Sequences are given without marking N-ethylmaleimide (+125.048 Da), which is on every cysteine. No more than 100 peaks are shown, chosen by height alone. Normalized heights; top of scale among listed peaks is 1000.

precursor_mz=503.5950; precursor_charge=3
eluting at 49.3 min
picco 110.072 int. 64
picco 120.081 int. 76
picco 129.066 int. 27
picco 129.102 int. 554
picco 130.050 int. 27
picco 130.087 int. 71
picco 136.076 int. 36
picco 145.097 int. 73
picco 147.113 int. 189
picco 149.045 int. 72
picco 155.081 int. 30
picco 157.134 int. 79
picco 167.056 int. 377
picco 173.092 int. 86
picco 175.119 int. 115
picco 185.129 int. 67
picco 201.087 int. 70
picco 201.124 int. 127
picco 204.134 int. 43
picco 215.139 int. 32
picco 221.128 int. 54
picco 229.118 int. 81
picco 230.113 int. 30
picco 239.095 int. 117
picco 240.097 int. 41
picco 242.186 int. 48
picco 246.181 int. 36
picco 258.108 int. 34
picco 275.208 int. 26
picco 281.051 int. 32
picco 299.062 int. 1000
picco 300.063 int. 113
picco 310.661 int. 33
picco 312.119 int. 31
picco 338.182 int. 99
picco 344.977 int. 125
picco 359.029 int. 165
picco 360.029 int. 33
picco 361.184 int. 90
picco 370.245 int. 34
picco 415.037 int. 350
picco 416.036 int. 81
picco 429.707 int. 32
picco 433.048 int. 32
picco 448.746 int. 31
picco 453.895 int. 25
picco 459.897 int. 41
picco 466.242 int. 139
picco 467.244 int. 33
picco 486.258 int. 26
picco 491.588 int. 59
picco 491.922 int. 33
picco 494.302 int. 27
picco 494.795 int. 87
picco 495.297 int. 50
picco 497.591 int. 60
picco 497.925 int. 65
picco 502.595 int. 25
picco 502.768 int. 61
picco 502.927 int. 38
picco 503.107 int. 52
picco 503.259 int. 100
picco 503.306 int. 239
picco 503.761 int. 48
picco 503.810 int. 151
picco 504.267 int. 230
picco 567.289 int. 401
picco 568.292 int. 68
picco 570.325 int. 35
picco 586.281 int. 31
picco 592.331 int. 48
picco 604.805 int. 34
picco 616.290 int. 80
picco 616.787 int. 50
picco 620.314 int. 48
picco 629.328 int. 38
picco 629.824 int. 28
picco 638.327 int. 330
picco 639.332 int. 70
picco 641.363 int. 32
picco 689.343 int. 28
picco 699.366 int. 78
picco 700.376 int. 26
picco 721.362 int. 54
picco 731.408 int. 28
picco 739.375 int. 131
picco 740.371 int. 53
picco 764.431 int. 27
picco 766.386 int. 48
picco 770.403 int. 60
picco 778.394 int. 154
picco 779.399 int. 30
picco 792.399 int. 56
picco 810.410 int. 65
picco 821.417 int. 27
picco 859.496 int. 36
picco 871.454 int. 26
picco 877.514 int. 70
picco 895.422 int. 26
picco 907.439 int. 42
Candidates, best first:
1. LKQEAEATATQYR - almost certain
Modifications: none
Chemical formula: C64H105N19O23
Mass error: +0.1 ppm
Share of listed intensity explained: 25%
Backbone bonds with an ion: 10 of 12
Organism: Drosophila melanogaster
Observed mass: 1507.763 Da
Peak identities: y1 (175.12), y2 (338.18), y3 (466.24), y4 (567.29), y5 (638.33), y6 (739.38), y7 (810.41), b2 (242.19), b3 (370.25), b5 (570.33), b6 (699.37), b7 (770.40), b8 (871.45), y5-H2O (620.31), y5-H2O^2 (310.66), y6-H2O (721.36), y6-H2O^2 (361.18), y7-H2O (792.40), y12-H2O^2 (689.34), precursor-H2O^3 (497.59), Y immonium (136.08), y3 M+1 (467.24), precursor-H2O^3 M+1 (497.93), y4 M+1 (568.29), y5 M+1 (639.33), y6 M+1 (740.37)

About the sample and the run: The material is from Drosophila melanogaster. Sample conditions: strain: S2R+; material: cells; genotype: control knockdown (lacZ dsRNA). Protein cleavage by trypsin. How were the spectra acquired? On Q Exactive Plus, using HCD.